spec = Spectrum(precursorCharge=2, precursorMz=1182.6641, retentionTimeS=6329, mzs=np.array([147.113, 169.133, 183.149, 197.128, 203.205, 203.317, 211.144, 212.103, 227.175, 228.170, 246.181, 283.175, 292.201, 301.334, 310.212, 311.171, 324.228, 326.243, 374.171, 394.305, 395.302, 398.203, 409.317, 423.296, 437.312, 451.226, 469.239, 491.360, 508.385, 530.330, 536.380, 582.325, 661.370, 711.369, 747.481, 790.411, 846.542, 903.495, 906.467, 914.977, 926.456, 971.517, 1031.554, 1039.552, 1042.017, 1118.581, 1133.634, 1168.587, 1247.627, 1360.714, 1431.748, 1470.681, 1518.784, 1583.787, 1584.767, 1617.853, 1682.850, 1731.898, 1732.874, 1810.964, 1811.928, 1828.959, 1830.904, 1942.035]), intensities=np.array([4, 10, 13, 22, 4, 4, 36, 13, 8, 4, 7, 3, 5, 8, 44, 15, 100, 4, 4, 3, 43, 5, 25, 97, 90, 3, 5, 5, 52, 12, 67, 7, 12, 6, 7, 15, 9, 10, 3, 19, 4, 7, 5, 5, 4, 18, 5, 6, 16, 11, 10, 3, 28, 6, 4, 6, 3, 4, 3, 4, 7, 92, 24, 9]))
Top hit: VPLLLPNVSALESQIEMGNIVK, secure
PTMs: none
Calculated mass: 2363.3134 Da
Error: +0.1 ppm
Share of listed intensity explained: 87%
Cleavages seen: 18 of 21
Species: Mus musculus
Residues whose order the peaks leave open: V1-P2, G18-I20
Peak assignments: 147.113 -> y1 | 169.133 -> a2 | 183.149 -> PL-CO internal | 197.128 -> b2 | 211.144 -> PL internal | 212.103 -> PN internal | 227.175 -> LL internal | 228.170 -> y2-H2O | 246.181 -> y2 | 292.201 -> b3-H2O | 310.212 -> b3 | 311.171 -> PNV internal | 324.228 -> PLL internal | 395.302 -> a4 | 398.203 -> PNVS internal | 423.296 -> b4 | 437.312 -> PLLL internal | 469.239 -> PNVSA internal | 508.385 -> a5 | 530.330 -> y5 | 536.380 -> b5 | 582.325 -> PNVSAL internal | 661.370 -> y6 | 747.481 -> b7 | 790.411 -> y7 | 846.542 -> b8 | 903.495 -> y8 | 906.467 -> y17-NH3²⁺ | 914.977 -> y17²⁺ | 971.517 -> y18²⁺ | 1031.554 -> y9 | 1118.581 -> y10 | 1247.627 -> y11 | 1360.714 -> y12 | 1431.748 -> y13 | 1518.784 -> y14 | 1617.853 -> y15 | 1731.898 -> y16 | 1811.928 -> y17-NH3 | 1828.959 -> y17 | 1942.035 -> y18

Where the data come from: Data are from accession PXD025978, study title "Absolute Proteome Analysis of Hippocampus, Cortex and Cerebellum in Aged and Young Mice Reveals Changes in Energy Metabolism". The biological source of the sample is Mus musculus. Sample details: strain: C57BL/10J; extract: SDS lysate, MED FASP LysC and trypsin digest. Digestion was done with trypsin. The spectra come from Q Exactive HF, and fragmentation was by HCD.